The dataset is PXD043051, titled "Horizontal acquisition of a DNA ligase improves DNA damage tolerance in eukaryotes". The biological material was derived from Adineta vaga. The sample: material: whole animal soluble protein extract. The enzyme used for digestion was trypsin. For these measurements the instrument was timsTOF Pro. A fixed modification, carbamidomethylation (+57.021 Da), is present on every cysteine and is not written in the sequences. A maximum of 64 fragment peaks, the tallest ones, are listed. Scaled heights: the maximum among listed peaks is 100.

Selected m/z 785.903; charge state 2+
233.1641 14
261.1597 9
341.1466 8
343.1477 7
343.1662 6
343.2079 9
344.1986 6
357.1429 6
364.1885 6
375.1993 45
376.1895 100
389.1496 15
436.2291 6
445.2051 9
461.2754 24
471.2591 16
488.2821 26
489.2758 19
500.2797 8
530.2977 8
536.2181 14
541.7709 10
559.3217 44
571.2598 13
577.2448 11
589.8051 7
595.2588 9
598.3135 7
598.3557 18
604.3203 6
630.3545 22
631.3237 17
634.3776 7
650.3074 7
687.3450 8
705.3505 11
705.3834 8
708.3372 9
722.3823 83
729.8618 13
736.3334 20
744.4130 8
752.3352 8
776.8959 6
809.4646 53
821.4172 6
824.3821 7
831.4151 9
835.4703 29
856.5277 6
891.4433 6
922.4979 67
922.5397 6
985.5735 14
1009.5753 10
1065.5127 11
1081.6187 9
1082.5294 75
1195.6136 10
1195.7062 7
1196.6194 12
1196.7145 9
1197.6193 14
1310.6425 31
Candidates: {"IFDICSLYAINNK": "50%", "LFDICSLYAINNK": "50%"}
Leucine and isoleucine cannot be told apart here.
Fragment assignments (first sequence): 233.1641 -> a2, 261.1597 -> b2, 364.1885 -> SLY internal, 375.1993 -> y3, 376.1895 -> b3, 389.1496 -> DIC internal, 461.2754 -> a4, 471.2591 -> b4-18, 488.2821 -> y4, 489.2758 -> b4, 536.2181 -> FDIC internal, 541.7709 -> y9^2, 559.3217 -> y5, 589.8051 -> y10-17^2, 598.3135 -> y10^2, 705.3505 -> y6-17, 708.3372 -> a6, 722.3823 -> y6, 736.3334 -> b6, 776.8959 -> p-18^2, 831.4151 -> b7-18, 835.4703 -> y7, 922.4979 -> y8, 1065.5127 -> b9-18, 1082.5294 -> y9, 1195.6136 -> y10, 1196.6194 -> b10, 1197.6193 -> b10 M+1, 1310.6425 -> b11